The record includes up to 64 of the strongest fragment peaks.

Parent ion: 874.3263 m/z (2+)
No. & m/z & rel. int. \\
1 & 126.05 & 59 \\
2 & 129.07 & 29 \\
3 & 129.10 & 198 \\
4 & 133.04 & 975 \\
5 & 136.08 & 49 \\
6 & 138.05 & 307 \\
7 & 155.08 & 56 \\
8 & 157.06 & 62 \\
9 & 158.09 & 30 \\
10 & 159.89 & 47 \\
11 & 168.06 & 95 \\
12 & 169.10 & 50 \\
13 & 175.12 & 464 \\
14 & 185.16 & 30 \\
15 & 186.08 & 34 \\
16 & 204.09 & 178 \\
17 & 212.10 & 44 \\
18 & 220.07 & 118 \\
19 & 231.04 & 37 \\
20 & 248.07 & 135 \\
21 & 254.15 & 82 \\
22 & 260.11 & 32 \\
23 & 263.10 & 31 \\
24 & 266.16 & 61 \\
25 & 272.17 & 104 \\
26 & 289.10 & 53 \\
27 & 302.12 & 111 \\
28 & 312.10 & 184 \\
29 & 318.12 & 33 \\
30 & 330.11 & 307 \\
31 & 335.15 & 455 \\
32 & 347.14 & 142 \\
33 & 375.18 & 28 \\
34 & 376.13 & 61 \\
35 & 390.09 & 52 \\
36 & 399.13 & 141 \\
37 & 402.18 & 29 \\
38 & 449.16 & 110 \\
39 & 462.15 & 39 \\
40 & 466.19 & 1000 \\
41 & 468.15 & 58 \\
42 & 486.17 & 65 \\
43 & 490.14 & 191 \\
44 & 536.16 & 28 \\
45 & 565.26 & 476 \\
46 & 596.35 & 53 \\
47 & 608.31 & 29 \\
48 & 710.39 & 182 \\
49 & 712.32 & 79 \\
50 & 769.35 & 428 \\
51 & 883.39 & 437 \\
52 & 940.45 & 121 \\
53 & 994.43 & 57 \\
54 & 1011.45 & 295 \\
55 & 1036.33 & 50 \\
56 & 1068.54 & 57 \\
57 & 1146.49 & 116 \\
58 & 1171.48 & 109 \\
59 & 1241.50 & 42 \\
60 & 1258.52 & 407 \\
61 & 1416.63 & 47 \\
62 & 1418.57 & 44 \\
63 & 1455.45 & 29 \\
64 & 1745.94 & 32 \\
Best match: C(+39.99)SVC(+57.02)SC(+57.02)QNGFVMC(+57.02)R
Reliability: 0.75
Alternative assignments: anything else (confidence 0.25)
Peaks accounted for:
133.04,imm(C(cam))
158.09,y1-NH3
175.12,y1
220.07,C(+57.02)S-CO internal
231.04,b2
248.07,C(+57.02)S internal
260.11,VC(+57.02) internal
289.10,C(+57.02)Q internal
302.12,a3
312.10,b3-H2O
318.12,y2-NH3
330.11,b3
335.15,y2
347.14,SVC(+57.02) internal
376.13,SC(+57.02)Q internal
449.16,y3-NH3
462.15,a4
466.19,y3
490.14,b4
536.16,C(+57.02)SC(+57.02)Q internal
565.26,y4
712.32,y5
769.35,y6
883.39,y7
994.43,y8-NH3
1011.45,y8
1036.33,b9
1171.48,y9
1258.52,y10

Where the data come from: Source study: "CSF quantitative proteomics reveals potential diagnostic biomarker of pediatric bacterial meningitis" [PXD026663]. The biological source of the sample is Homo sapiens. Recorded for this sample: material: cerebrospinal fluid. Enzyme used for proteolysis: trypsin. The instrument in this experiment was Q Exactive. Peaks come from MaxQuant's processed lists, in which most multiply charged fragments are given as 1+.